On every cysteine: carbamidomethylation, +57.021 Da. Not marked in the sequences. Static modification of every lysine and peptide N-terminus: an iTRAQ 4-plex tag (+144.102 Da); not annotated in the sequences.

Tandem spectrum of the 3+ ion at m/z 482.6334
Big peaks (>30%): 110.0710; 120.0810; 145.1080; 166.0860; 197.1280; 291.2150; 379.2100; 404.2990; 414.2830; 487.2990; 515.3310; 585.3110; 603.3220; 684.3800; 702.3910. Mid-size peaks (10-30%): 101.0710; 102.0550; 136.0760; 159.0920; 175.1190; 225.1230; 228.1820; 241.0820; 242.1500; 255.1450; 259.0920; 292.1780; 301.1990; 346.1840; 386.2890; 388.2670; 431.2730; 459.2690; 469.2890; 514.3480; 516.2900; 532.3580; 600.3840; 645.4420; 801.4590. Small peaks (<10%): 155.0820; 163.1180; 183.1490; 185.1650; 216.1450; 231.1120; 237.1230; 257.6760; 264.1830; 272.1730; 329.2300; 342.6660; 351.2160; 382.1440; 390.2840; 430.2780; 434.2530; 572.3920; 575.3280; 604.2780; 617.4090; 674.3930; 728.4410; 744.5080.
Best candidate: SNLGSVVLQLK
Certainty: secure
Modified residues: only the fixed ones
Formula: C59[13C]6H116N16[15N]2O18
Precursor mass error: -5.1 ppm
Share of listed intensity explained: 49%
Bond coverage: 9 of 10
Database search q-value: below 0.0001
Protein match: ATP-dependent RNA helicase DHX15 (Dhx15, O35286)
Location: 505-515
Protein's organism: Mus musculus
Precursor neutral mass: 1444.878 Da
Order not fixed by the main ion series: S1-N2
Peaks accounted for:
291.2150 → y(1)
404.2990 → y(2)
532.3580 → y(3)
645.4420 → y(4)
744.5080 → y(5)
346.1840 → b(2)
459.2690 → b(3)
516.2900 → b(4)
603.3220 → b(5)
702.3910 → b(6)
801.4590 → b(7)
386.2890 → y(2)-H2O
514.3480 → y(3)-H2O
515.3310 → y(3)-NH3
585.3110 → b(5)-H2O
684.3800 → b(6)-H2O
431.2730 → a(3)
575.3280 → a(5)
674.3930 → a(6)
242.1500 → internal LQ
101.0710 → Imm-Q
145.1080 → cleaved tag

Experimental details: Sample source (organism): Mus musculus. Conditions of this sample: material: sperm; itraq mix: Cmtm4 knockout and wild type. The digest was prepared with trypsin. MS instrument: Q Exactive.